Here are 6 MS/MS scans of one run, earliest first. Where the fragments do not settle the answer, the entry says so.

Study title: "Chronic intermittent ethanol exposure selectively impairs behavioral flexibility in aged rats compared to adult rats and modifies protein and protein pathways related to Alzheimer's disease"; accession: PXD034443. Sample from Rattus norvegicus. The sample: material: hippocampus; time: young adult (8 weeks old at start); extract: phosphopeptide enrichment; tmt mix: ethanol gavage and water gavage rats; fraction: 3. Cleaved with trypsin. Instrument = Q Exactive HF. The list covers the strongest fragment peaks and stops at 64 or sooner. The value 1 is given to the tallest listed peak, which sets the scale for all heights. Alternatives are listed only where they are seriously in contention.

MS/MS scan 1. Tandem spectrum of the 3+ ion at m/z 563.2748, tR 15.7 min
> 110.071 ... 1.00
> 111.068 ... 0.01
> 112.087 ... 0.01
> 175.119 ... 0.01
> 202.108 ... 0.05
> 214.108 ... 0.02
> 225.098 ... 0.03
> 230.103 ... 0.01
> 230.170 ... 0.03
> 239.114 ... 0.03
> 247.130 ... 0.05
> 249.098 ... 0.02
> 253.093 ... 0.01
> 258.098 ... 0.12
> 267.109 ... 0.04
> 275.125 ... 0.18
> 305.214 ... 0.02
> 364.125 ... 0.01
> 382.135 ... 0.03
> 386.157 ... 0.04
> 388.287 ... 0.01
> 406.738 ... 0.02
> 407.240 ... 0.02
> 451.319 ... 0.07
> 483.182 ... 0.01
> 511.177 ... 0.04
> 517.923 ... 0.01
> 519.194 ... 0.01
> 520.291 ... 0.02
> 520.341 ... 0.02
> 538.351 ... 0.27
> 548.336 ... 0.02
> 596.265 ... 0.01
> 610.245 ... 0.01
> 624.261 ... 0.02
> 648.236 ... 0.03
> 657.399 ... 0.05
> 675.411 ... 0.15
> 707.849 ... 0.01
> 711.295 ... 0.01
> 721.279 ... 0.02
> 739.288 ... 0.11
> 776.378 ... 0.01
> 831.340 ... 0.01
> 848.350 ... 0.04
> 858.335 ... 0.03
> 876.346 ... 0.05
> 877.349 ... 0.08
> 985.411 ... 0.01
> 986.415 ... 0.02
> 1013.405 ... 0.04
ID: HHEDEIDHHSK(tmtpro)
Estimated confidence: 99%
Close rivals: none in contention
Marked peaks:
110.071 → immonium H
225.098 → internal HS
239.114 → internal HE-CO
247.130 → a2
249.098 → internal HE-H2O
253.093 → internal DH
267.109 → internal HE
275.125 → b2
305.214 → tag ion
364.125 → internal HED-H2O
382.135 → internal HED
386.157 → b3-H2O
406.738 → y4^2
407.240 → y4^2 13C
451.319 → y1
511.177 → internal HEDE
519.194 → b4
520.341 → y2-H2O
538.351 → y2
610.245 → b10-H2O^2
648.236 → b5
657.399 → y3-H2O
675.411 → y3
848.350 → a7
858.335 → b7-H2O
876.346 → b7
985.411 → a8
1013.405 → b8

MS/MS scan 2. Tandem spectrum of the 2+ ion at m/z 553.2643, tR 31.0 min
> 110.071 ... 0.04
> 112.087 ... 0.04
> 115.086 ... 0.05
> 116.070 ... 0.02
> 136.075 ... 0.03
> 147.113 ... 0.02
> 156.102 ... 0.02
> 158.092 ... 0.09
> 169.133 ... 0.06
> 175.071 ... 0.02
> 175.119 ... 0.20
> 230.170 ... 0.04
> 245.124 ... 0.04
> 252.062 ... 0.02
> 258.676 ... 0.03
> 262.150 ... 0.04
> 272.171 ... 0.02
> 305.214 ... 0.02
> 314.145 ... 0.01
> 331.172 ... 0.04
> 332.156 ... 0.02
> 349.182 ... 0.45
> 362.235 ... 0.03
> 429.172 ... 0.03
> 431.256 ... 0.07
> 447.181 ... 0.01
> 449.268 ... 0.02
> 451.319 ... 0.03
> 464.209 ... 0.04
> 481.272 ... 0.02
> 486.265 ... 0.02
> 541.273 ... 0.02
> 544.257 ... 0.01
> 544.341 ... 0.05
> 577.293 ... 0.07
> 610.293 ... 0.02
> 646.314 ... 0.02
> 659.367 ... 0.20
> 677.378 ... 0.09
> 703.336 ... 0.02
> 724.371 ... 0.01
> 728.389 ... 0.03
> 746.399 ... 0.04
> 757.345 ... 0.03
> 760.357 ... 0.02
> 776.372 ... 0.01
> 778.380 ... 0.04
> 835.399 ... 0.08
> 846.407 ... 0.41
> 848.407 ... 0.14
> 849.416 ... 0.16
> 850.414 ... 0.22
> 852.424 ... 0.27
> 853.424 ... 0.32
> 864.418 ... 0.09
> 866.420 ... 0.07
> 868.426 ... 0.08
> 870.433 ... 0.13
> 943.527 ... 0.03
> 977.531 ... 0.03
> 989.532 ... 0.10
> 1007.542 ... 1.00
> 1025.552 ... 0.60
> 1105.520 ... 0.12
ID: (tmtpro)-GS(ph)LDSSR
Estimated confidence: 95%
Close rivals: none in contention
Marked peaks:
112.087 → immonium R-NH3
158.092 → y1-NH3
175.119 → y1
245.124 → y2-NH3
262.150 → y2
305.214 → tag ion
331.172 → y3-H2O
332.156 → y3-NH3
349.182 → y3
362.235 → b1
431.256 → b2-H3PO4
447.181 → y4-NH3
464.209 → y4
544.257 → p-H2O^2
544.341 → b3-H3PO4
577.293 → y5
646.314 → y6-H3PO4
659.367 → b4-H3PO4
746.399 → b5-H3PO4
757.345 → b4
1105.520 → p

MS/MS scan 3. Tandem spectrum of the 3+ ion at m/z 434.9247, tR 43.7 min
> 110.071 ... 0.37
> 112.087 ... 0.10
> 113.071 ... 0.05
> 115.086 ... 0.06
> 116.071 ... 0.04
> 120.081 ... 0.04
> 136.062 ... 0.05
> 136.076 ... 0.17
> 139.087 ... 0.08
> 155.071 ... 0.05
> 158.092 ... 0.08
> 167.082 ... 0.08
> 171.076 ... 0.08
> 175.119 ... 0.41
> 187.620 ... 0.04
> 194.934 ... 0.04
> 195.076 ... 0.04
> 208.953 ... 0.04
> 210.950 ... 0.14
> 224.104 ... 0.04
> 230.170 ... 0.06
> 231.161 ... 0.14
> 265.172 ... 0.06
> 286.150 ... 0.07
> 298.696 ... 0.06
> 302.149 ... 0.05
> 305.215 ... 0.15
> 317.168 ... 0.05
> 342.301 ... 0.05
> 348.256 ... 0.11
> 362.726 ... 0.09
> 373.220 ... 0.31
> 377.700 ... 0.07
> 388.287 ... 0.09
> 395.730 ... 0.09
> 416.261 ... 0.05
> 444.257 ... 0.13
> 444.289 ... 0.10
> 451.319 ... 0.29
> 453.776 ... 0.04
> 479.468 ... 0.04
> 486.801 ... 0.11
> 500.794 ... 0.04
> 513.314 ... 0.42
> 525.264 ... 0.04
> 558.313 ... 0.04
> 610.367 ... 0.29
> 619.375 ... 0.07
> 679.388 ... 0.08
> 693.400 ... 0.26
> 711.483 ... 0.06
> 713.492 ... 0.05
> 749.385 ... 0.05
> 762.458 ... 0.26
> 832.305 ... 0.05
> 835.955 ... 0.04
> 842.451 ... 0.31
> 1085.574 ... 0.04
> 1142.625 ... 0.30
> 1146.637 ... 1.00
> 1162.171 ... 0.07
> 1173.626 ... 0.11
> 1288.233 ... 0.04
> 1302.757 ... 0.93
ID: (tmtpro)-RYS(-h2o)PPIQR
Estimated confidence: 90%
Close rivals: none in contention
Marked peaks:
112.087 → immonium R-NH3
136.076 → immonium Y
158.092 → y1-NH3
175.119 → y1
231.161 → b1^2
286.150 → y2-NH3
305.215 → tag ion
395.730 → b4^2
416.261 → y3
444.257 → b5^2
500.794 → b6^2
513.314 → y4
610.367 → y5
679.388 → y6
693.400 → b3
842.451 → y7
1302.757 → p

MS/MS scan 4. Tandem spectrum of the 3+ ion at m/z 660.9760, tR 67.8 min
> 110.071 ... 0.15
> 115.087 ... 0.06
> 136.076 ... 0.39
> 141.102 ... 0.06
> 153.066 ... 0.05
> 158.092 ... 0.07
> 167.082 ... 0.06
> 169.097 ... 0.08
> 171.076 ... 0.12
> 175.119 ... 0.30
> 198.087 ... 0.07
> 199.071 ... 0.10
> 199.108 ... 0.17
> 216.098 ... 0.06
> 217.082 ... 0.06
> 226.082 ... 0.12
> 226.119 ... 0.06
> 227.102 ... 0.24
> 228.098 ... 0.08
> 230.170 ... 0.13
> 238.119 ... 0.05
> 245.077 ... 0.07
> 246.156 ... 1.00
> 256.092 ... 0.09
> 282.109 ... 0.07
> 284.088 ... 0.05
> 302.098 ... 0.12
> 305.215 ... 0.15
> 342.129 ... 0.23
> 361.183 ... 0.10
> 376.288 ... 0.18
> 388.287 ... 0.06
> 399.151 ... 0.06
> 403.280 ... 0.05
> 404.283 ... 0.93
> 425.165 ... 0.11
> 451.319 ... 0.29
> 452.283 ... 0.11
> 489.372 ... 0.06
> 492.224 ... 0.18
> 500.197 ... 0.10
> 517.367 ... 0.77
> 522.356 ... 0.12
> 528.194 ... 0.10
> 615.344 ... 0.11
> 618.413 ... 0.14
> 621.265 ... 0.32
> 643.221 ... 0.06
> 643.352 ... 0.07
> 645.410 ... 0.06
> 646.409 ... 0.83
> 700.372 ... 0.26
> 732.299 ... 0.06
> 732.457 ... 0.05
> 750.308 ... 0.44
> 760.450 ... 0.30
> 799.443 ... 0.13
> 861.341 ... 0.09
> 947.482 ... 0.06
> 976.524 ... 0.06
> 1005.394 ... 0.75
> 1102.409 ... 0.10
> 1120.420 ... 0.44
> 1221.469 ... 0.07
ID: (tmtpro)-VIENTDGS(-h2o)EEEMDAR
Estimated confidence: 70%
Close rivals: (tmtpro)-VIENTDGSE(-h2o)EEMDAR (confidence 20%)
Localization is not certain.
Marked peaks, assuming the first:
158.092 → y1-NH3
171.076 → internal S(-h2o)E-CO
175.119 → y1
198.087 → internal NT-H2O
199.071 → internal S(-h2o)E
216.098 → internal NT
217.082 → internal TD
246.156 → y2
256.092 → internal GS(-h2o)E
305.215 → tag ion
361.183 → y3
376.288 → a1
404.283 → b1
489.372 → a2
492.224 → y4
517.367 → b2
618.413 → a3
621.265 → y5
646.409 → b3
732.299 → y6-H2O
732.457 → a4
750.308 → y6
760.450 → b4
861.341 → y7-H2O
976.524 → b6
1005.394 → y9
1102.409 → y10-H2O
1120.420 → y10
1221.469 → y11

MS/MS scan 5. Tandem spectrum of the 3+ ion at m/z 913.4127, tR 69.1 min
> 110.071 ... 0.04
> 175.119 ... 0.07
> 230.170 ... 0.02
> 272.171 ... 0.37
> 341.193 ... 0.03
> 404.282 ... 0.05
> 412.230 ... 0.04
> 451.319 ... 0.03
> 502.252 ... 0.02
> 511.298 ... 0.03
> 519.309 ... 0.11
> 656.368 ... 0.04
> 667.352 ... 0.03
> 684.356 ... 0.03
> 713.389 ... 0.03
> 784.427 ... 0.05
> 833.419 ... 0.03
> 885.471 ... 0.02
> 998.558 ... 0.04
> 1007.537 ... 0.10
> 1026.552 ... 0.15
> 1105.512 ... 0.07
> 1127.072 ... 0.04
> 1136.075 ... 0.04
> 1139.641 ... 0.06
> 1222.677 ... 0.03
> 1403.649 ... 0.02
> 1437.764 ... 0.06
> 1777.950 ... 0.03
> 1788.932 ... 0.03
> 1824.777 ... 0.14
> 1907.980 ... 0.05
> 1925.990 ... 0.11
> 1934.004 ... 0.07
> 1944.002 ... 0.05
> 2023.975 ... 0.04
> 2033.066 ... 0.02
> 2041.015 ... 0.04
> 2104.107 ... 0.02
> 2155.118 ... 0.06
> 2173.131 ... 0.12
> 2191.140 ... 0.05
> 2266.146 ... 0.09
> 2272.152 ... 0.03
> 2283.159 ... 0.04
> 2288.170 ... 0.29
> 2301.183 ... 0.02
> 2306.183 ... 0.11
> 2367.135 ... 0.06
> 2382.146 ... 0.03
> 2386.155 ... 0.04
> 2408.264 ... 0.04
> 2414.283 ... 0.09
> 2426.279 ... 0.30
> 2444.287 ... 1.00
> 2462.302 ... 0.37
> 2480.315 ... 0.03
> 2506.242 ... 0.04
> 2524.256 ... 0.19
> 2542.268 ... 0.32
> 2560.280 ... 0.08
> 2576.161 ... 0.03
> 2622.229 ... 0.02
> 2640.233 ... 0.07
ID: (tmtpro)-VDHGAEIITQS(ph)PSRS(ph)SVAS(ph)PR
Estimated confidence: 40%
Close rivals: (tmtpro)-VDHGAEIITQS(ph)PSRSS(ph)VAS(ph)PR (confidence 35%); (tmtpro)-VDHGAEIITQS(ph)PS(ph)RSSVAS(ph)PR (confidence 15%)
Localization is not certain.
Marked peaks, assuming the first:
110.071 → immonium H
175.119 → y1
272.171 → y2
341.193 → y3-H3PO4
404.282 → b1
412.230 → y4-H3PO4
511.298 → y5-H3PO4
519.309 → b2
656.368 → b3
713.389 → b4
784.427 → b5
998.558 → a7
1026.552 → b7
1105.512 → y10-H3PO4
1139.641 → b8
1222.677 → b9-H2O
1437.764 → b11-H3PO4
1777.950 → b14-H3PO4

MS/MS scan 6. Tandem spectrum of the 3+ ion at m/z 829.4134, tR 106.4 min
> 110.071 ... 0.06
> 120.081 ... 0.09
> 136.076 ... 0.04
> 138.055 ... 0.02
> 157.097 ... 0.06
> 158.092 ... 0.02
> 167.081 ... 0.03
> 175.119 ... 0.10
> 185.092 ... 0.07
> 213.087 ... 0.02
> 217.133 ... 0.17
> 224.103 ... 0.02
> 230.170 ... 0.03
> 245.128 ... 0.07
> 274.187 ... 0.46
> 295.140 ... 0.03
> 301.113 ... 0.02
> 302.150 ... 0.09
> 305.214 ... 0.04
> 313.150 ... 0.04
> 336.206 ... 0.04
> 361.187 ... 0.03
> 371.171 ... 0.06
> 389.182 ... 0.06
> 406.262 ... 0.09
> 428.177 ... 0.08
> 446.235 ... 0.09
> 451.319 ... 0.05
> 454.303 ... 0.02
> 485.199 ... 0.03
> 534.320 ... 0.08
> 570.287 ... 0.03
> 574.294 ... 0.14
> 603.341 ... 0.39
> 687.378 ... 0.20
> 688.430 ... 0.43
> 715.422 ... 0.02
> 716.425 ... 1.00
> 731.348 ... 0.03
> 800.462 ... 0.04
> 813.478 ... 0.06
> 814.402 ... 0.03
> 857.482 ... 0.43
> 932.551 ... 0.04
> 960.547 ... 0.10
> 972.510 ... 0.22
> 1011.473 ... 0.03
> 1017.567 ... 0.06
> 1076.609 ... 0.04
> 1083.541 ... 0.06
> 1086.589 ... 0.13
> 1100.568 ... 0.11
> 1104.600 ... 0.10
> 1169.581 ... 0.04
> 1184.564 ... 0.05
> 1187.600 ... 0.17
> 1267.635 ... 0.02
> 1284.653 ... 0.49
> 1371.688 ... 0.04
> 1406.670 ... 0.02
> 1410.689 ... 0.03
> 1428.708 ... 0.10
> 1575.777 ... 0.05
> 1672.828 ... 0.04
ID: (tmtpro)-TQS(ph)LPFGSPSQN(deam)GLLQGDVR
Estimated confidence: 90%
Close rivals: none in contention
Marked peaks:
120.081 → immonium F
157.097 → internal SP-CO
158.092 → y1-NH3
167.081 → internal SP-H2O
175.119 → y1
185.092 → internal SP
217.133 → internal PF-CO
245.128 → internal PF
274.187 → y2
295.140 → internal PSQ-H2O
301.113 → internal QN(deam)G
302.150 → internal PFG
305.214 → tag ion
313.150 → internal PSQ
389.182 → internal PFGS
406.262 → b1
428.177 → internal PSQN(deam)
446.235 → y4
485.199 → internal PSQN(deam)G
534.320 → b2
574.294 → y5
603.341 → b3-H3PO4
687.378 → y6
716.425 → b4-H3PO4
800.462 → y7
813.478 → b5-H3PO4
814.402 → b4
857.482 → y8
960.547 → b6-H3PO4
972.510 → y9
1017.567 → b7-H3PO4
1083.541 → y10-NH3
1100.568 → y10
1104.600 → b8-H3PO4
1169.581 → y11-H2O
1184.564 → b8-H2O
1187.600 → y11
1267.635 → y12-NH3
1284.653 → y12
1371.688 → y13
1410.689 → y14-H2O
1428.708 → y14
1575.777 → y15
1672.828 → y16